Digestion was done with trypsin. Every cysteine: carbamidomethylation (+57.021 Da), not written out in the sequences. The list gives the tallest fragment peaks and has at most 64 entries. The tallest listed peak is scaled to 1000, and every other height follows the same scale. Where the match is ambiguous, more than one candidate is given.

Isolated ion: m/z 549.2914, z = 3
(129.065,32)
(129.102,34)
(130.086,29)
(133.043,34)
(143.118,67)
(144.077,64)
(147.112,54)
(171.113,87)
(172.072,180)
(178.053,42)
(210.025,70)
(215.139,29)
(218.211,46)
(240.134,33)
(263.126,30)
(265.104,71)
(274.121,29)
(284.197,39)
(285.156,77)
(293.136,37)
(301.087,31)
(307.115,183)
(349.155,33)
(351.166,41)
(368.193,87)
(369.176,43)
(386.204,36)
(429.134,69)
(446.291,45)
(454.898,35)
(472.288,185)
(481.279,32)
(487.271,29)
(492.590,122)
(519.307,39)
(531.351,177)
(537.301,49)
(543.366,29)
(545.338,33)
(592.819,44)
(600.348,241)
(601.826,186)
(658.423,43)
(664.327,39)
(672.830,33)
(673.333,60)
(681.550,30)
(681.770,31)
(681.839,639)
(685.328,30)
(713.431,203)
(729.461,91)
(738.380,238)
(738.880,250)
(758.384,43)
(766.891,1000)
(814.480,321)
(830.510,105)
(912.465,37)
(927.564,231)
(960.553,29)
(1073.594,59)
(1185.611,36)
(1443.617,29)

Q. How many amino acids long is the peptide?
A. A total of 14 residues.

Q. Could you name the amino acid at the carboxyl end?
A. Lysine [K].

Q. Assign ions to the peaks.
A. 129.102 is y1-H2O, 130.086 is y1-NH3, 133.043 is C(cam) immonium, 143.118 is a2, 147.112 is y1, 171.113 is b2, 274.121 is int(LC), 284.197 is b3, 492.590 is y12³⁺, 537.301 is y9²⁺, 545.338 is y4, 592.819 is y10-H2O²⁺, 601.826 is y10²⁺, 658.423 is y5, 672.830 is y11-H2O²⁺, 681.839 is y11²⁺, 729.461 is y6, 738.380 is y12²⁺, 738.880 is y12²⁺ M+1, 758.384 is y13-NH3²⁺, 766.891 is y13²⁺, 830.510 is y7, 1073.594 is y9, 1185.611 is y10-NH3

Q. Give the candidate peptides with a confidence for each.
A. LGLCENETALRLEK (0.99)